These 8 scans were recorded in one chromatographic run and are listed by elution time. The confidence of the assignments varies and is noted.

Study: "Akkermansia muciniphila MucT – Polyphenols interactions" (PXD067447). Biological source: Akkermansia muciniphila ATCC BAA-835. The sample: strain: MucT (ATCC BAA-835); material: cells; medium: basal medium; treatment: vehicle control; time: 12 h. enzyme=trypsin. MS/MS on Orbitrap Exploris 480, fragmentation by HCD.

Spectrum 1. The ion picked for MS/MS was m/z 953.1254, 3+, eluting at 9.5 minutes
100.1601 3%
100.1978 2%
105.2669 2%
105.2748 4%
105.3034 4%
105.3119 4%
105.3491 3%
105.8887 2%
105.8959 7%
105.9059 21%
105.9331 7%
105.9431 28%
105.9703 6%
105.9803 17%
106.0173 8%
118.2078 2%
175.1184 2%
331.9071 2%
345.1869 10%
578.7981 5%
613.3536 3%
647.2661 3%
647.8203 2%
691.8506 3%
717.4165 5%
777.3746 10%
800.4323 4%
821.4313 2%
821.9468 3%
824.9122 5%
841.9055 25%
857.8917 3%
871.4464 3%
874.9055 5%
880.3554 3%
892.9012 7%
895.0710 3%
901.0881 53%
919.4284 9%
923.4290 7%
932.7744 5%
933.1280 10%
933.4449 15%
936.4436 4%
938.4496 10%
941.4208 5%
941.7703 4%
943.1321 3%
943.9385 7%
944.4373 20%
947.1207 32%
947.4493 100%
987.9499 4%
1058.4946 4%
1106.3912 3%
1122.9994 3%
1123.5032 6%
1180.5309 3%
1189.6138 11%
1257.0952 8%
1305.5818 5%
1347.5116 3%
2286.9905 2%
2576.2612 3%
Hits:
1. TSRPSPKEEYEGNPEREEENRPAR (90%)
Fragment ions: 175.1184 (y1) | 613.3536 (y5) | 871.4464 (y7) | 578.7981 (y9 2+) | 691.8506 (y11 2+) | 777.3746 (y13 2+) | 841.9055 (y14 2+) | 923.4290 (y15 2+) | 987.9499 (y16 2+) | 1257.0952 (y21 2+) | 345.1869 (b3) | 1058.4946 (b18 2+) | 1122.9994 (b19 2+) | 947.1207 (precursor-H2O 3+) | 947.4493 (precursor-NH3 3+) | 1123.5032 (b19 2+ iso1)

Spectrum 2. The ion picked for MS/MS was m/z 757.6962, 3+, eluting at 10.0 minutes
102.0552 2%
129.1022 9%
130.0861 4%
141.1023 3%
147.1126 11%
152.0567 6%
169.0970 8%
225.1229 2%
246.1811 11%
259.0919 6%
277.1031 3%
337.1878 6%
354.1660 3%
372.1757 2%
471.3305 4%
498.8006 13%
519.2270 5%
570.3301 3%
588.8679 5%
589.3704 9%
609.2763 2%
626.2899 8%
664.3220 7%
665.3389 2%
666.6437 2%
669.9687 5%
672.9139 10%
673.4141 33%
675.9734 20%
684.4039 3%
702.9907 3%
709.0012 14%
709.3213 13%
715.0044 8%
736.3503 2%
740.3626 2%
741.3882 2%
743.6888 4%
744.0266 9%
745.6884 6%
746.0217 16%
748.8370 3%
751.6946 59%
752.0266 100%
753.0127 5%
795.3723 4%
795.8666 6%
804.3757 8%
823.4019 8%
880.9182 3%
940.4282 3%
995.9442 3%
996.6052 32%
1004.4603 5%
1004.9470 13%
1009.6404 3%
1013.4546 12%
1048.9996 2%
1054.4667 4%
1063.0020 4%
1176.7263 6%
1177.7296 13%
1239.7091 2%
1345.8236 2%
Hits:
1. QPREDRAPREEQDSMAEVK (90%)
Fragment ions: 147.1126 (y1) | 246.1811 (y2) | 823.4019 (y14 2+) | 880.9182 (y15 2+) | 626.2899 (b5) | 804.3757 (b13 2+) | 1013.4546 (b17 2+) | 129.1022 (y1-H2O) | 130.0861 (y1-NH3) | 736.3503 (y13-H2O 2+) | 795.3723 (b13-H2O 2+) | 795.8666 (b13-NH3 2+) | 940.4282 (b16-NH3 2+) | 1004.9470 (b17-NH3 2+) | 1054.4667 (b18-NH3 2+) | 751.6946 (precursor-H2O 3+) | 752.0266 (precursor-NH3 3+) | 141.1023 (AP-CO internal) | 169.0970 (AP internal) | 259.0919 (EE internal) | 102.0552 (immonium E)

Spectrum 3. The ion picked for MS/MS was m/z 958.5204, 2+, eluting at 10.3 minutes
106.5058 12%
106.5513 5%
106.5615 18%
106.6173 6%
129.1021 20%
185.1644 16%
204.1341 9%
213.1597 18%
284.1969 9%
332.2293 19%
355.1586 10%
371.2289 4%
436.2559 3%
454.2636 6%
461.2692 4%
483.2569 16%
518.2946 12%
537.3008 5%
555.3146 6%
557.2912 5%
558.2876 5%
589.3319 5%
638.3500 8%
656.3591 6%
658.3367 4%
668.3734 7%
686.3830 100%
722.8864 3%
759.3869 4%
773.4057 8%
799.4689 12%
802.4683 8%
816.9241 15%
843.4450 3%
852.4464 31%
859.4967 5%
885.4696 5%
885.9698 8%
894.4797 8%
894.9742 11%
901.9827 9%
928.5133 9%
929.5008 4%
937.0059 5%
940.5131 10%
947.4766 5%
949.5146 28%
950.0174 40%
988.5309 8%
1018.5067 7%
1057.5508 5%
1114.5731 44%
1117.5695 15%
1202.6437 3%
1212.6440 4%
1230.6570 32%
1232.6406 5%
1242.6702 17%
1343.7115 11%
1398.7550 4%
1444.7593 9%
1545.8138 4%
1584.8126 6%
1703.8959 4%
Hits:
1. IVASTTTKGEEIPAGEKGK (99%)
Fragment ions: 204.1341 (y2) | 332.2293 (y3) | 461.2692 (y4) | 518.2946 (y5) | 589.3319 (y6) | 686.3830 (y7) | 799.4689 (y8) | 928.5133 (y9) | 1057.5508 (y10) | 1114.5731 (y11) | 1242.6702 (y12) | 1343.7115 (y13) | 1444.7593 (y14) | 722.8864 (y14 2+) | 1545.8138 (y15) | 773.4057 (y15 2+) | 816.9241 (y16 2+) | 1703.8959 (y17) | 852.4464 (y17 2+) | 901.9827 (y18 2+) | 213.1597 (b2) | 284.1969 (b3) | 371.2289 (b4) | 802.4683 (b8) | 859.4967 (b9) | 988.5309 (b10) | 1117.5695 (b11) | 1230.6570 (b12) | 1398.7550 (b14) | 1584.8126 (b16) | 885.4696 (b18 2+) | 129.1021 (y1-H2O) | 668.3734 (y7-H2O) | 843.4450 (y17-H2O 2+) | 454.2636 (b5-H2O) | 555.3146 (b6-H2O) | 656.3591 (b7-H2O) | 1212.6440 (b12-H2O) | 185.1644 (a2) | 949.5146 (precursor-H2O 2+) | 950.0174 (precursor-NH3 2+) | 355.1586 (PAGE internal) | 483.2569 (PAGEK internal) | 885.9698 (b18 2+ iso1)

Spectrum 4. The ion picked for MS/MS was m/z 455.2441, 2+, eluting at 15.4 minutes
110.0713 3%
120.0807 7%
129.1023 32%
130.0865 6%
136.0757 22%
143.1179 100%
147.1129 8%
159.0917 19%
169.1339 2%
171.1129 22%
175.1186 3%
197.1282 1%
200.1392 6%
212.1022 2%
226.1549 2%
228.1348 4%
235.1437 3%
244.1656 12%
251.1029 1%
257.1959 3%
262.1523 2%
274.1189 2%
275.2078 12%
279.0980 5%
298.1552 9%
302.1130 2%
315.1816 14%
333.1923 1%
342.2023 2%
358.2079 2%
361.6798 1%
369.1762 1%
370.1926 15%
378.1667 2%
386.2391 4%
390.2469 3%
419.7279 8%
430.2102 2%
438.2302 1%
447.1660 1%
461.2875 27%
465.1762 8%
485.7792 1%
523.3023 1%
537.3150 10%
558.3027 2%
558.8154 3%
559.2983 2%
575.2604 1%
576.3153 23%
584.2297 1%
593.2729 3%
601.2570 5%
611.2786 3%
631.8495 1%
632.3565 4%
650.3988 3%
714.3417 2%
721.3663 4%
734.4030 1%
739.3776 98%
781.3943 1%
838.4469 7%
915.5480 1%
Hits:
1. AVYDWKK (99%)
Fragment ions: 147.1129 (y1) | 275.2078 (y2) | 461.2875 (y3) | 576.3153 (y4) | 739.3776 (y5) | 370.1926 (y5 2+) | 838.4469 (y6) | 419.7279 (y6 2+) | 171.1129 (b2) | 129.1023 (y1-H2O) | 130.0865 (y1-NH3) | 257.1959 (y2-H2O) | 558.3027 (y4-H2O) | 721.3663 (y5-H2O) | 361.6798 (y5-NH3 2+) | 143.1179 (a2) | 251.1029 (YD-CO internal) | 274.1189 (DW-CO internal) | 279.0980 (YD internal) | 302.1130 (DW internal) | 315.1816 (WK internal) | 378.1667 (VYD internal) | 430.2102 (DWK internal) | 465.1762 (YDW internal) | 593.2729 (YDWK internal) | 136.0757 (immonium Y) | 159.0917 (immonium W)

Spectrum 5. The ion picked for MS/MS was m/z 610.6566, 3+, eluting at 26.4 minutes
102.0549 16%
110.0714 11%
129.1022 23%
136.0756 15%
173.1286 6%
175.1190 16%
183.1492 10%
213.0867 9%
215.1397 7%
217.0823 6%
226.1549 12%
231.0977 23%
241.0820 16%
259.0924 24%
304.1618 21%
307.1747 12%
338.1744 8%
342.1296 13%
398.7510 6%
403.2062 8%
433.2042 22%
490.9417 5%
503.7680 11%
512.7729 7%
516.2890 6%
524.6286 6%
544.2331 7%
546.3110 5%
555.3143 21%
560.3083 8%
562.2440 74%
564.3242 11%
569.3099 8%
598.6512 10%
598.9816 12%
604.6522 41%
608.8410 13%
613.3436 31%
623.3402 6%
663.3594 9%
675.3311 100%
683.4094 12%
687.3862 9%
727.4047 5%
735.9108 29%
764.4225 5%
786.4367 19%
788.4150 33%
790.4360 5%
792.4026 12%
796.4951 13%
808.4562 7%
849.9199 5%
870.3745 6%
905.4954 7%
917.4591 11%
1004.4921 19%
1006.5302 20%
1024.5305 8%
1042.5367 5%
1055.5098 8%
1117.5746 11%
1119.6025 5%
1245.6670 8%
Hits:
1. EETPKKLSEILEEER (99%)
Fragment ions: 175.1190 (y1) | 304.1618 (y2) | 433.2042 (y3) | 562.2440 (y4) | 675.3311 (y5) | 788.4150 (y6) | 917.4591 (y7) | 1004.4921 (y8) | 1117.5746 (y9) | 1245.6670 (y10) | 623.3402 (y10 2+) | 687.3862 (y11 2+) | 735.9108 (y12 2+) | 490.9417 (y12 3+) | 786.4367 (y13 2+) | 524.6286 (y13 3+) | 259.0924 (b2) | 1042.5367 (b9) | 544.2331 (y4-H2O) | 727.4047 (y12-NH3 2+) | 241.0820 (b2-H2O) | 342.1296 (b3-H2O) | 808.4562 (b7-H2O) | 1024.5305 (b9-H2O) | 512.7729 (b9-H2O 2+) | 569.3099 (b10-H2O 2+) | 102.0549 (a1) | 231.0977 (a2) | 604.6522 (precursor-H2O 3+) | 217.0823 (SE internal) | 226.1549 (PK internal) | 683.4094 (PKKLSE internal)

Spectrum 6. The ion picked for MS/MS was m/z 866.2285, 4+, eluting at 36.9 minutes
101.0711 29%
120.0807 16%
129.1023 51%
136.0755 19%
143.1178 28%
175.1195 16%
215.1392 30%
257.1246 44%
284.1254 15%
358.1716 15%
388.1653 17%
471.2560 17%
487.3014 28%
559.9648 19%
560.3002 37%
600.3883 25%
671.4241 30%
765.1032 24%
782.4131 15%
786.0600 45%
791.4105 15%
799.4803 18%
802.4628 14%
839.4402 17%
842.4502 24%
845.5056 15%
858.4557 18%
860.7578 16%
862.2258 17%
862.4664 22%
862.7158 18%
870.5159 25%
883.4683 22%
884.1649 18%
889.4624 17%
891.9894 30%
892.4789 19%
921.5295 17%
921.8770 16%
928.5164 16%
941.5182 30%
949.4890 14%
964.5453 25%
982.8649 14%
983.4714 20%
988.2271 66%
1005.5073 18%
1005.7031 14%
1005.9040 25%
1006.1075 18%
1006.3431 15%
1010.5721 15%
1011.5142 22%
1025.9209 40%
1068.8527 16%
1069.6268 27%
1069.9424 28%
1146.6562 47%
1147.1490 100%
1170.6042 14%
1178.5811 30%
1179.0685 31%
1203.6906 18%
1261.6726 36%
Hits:
1. AGQMLAEIDKLPVQLDVQRAEASKAQAIAGIAR (90%)
Fragment ions: 175.1195 (y1) | 487.3014 (y5) | 600.3883 (y6) | 671.4241 (y7) | 799.4803 (y8) | 870.5159 (y9) | 1146.6562 (y22 2+) | 802.4628 (y23 3+) | 257.1246 (b3) | 388.1653 (b4) | 1170.6042 (b11) | 101.0711 (a2) | 1147.1490 (y22 2+ iso1)

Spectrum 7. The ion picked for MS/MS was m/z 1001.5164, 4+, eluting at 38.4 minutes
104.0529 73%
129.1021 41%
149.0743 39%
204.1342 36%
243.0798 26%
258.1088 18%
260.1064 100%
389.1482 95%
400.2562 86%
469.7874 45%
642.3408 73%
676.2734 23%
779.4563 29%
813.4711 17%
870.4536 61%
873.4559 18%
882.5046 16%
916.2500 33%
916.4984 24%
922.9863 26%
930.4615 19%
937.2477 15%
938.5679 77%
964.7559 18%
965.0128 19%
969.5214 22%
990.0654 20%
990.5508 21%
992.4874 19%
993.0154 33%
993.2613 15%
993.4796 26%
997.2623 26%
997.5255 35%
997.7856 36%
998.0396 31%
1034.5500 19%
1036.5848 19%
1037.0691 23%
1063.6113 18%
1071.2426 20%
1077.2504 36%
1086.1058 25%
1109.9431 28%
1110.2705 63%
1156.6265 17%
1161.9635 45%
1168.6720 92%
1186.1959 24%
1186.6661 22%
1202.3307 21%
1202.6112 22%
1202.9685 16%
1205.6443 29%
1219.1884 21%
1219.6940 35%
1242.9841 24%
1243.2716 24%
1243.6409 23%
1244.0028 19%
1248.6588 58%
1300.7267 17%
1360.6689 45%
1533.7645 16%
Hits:
1. MQEMGVVQEDKQYTPLFSKLKWFNHPGLTGLPVGK (90%)
Fragment ions: 204.1342 (y2) | 400.2562 (y4) | 938.5679 (y10) | 469.7874 (y10 2+) | 882.5046 (y16 2+) | 990.0654 (y18 2+) | 1063.6113 (y19 2+) | 1168.6720 (y21 2+) | 779.4563 (y21 3+) | 1219.1884 (y22 2+) | 1300.7267 (y23 2+) | 1109.9431 (y29 3+) | 1161.9635 (y31 3+) | 1205.6443 (y32 3+) | 1248.6588 (y33 3+) | 260.1064 (b2) | 389.1482 (b3) | 676.2734 (b6) | 129.1021 (y1-H2O) | 243.0798 (b2-NH3) | 997.2623 (precursor-NH3 4+) | 258.1088 (QE internal) | 104.0529 (immonium M) | 1110.2705 (y29 3+ iso1) | 1219.6940 (y22 2+ iso1)

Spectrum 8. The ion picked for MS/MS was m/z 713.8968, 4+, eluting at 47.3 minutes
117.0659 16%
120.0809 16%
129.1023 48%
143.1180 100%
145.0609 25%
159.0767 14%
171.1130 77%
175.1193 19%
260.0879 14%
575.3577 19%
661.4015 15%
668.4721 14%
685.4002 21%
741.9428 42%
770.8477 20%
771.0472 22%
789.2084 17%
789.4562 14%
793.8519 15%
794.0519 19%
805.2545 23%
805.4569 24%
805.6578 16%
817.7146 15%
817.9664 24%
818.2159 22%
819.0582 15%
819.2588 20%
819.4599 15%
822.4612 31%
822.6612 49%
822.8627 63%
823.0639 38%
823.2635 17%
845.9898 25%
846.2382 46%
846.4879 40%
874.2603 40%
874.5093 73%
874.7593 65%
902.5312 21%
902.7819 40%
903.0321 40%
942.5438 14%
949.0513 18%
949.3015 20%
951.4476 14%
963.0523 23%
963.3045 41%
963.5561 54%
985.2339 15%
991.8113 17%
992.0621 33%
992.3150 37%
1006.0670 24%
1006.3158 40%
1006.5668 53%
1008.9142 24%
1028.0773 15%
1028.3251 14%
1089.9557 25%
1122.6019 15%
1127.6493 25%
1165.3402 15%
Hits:
1. LKSIIIPSVSFEDTTVEDAIDYLRK (60%)
2. anything else (40%)
Fragment ions: 951.4476 (y16 2+) | 668.4721 (b6) | 129.1023 (y1-H2O) | 789.4562 (y6-H2O) | 120.0809 (immonium F)